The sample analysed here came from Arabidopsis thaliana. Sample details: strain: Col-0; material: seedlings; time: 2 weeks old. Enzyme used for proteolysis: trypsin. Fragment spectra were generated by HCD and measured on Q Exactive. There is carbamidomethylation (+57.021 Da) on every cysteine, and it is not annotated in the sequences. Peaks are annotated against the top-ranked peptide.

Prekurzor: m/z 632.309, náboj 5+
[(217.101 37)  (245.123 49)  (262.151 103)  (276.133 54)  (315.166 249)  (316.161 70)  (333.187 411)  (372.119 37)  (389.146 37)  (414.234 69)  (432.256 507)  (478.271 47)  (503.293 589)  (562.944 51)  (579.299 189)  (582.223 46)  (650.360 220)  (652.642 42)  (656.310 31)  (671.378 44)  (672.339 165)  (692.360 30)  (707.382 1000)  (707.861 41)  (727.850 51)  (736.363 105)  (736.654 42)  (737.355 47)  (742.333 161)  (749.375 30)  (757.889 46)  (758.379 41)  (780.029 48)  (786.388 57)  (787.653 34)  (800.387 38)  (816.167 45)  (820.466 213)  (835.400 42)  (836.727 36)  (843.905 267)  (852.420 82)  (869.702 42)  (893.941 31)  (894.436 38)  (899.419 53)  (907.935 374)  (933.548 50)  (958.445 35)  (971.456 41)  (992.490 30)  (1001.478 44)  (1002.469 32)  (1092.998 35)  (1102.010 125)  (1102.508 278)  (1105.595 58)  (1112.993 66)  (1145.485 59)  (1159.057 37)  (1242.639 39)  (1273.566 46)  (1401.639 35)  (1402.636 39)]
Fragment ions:
262.151  y_2+ +SR
333.187  y_3+ +A
432.256  y_4+ +V
503.293  y_5+ +A
650.360  y_6+ +F
707.382  y_7+ +G
820.466  y_8+ +L
933.548  y_9+ +L
579.299  y_11++ +SD[Cation:Na]
672.339  y_12++ +W
736.363  y_13++ +Q
958.445  y_18++
315.166  b_3+ +SQV
414.234  b_4+ +V
671.378  b_6+ +KE
1105.595  b_10+
1242.639  b_11+ +H
757.889  b_14++ +GNT
786.388  b_15++ +G
843.905  b_16++ +D
562.944  b_16+++
907.935  b_17++ +Q
1112.993  b_20++ +WSD[Cation:Na]
742.333  b_20+++
780.029  b_21+++ +L
836.727  b_23+++ +LG
245.123  y_2-NH3+
316.161  y_3-NH3+
727.850  y_13-NH3++
749.375  b_14-NH3++
835.400  b_16-NH3++
899.419  b_17-NH3++
276.133  internal GFA
Possible peptides:
1. SQVVKEGYTIHGNTGDQWSDLLGFAVASR with a sodium ion in place of a proton (+21.982 Da); the site is not settled (prob. 0.90)
Precursor neutral mass: 3156.509 Da